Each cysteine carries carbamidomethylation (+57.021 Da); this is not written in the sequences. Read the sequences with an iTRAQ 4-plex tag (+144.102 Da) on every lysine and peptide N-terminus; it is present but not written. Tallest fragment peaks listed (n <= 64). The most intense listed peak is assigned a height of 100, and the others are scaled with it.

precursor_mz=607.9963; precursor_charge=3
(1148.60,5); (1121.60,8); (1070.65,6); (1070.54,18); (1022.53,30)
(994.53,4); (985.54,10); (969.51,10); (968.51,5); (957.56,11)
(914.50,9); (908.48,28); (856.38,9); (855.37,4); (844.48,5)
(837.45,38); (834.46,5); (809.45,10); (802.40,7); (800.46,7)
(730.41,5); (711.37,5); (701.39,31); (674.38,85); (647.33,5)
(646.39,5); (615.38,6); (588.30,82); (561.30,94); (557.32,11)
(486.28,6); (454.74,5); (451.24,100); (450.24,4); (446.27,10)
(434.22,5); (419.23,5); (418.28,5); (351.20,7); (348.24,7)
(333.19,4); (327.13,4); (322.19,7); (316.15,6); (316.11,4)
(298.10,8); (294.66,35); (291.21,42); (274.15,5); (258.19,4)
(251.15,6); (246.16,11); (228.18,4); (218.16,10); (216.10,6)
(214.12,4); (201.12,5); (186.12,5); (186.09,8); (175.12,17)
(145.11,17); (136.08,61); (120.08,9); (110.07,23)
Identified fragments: 291.21 [y1]; 451.24 [y2]; 588.30 [y3]; 294.66 [y3++]; 701.39 [y4]; 351.20 [y4++]; 800.46 [y5]; 914.50 [y6]; 985.54 [y7]; 1148.60 [y8]; 246.16 [b1]; 333.19 [b2]; 446.27 [b3]; 561.30 [b4]; 674.38 [b5]; 837.45 [b6]; 908.48 [b7]; 1022.53 [b8]; 1121.60 [b9]; 434.22 [y2-NH3]; 968.51 [y7-NH3]; 218.16 [a1]; 418.28 [a3]; 646.39 [a5]; 809.45 [a6]; 994.53 [a8]; 186.09 [AN internal]; 186.12 [NV-CO internal]; 201.12 [SL internal]; 214.12 [NV internal]; 251.15 [IH internal]; 298.10 [HC internal]; 316.15 [SLD internal]; 110.07 [H immonium]; 136.08 [Y immonium]; 145.11 [tag ion]
Possible peptides: {"TSLDLYANVIHCK": "99%"}
Modifications: only the fixed ones
Precursor mass error: -1.5 ppm
Backbone bonds with an ion: 12 of 12
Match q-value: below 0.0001
From protein: Isocitrate dehydrogenase [NAD] subunit gamma 1, mitochondrial (Idh3g, P70404)
Position in protein: 137-149
Residues whose order the peaks leave open: none

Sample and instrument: Sampled organism(s): Mus musculus. Experimental condition: material: sperm; itraq mix: Cmtm4 knockout and wild type. Protease for the digest: trypsin. Instrument of acquisition: Q Exactive.